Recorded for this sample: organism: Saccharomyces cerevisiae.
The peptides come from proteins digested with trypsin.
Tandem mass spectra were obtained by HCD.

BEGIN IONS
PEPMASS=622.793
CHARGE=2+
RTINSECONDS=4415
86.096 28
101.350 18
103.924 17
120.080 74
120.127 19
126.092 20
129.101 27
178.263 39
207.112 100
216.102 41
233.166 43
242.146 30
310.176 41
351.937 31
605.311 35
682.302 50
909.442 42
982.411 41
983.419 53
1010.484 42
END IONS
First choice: SFTNIEQDYK
Posterior probability: 0.90
Mods: none
Elemental formula: C55H81N13O20
Monoisotopic mass: 1243.5721 Da
Bonds covered: 4 of 9
Measured neutral mass: 1243.571 Da
Matched peaks: L/I immonium (86.096), F immonium (120.080), y(1)-H2O (129.101), a(2) (207.112), y(2) (310.176), y(5) (682.302), y(7) (909.442), y(8) (1010.484)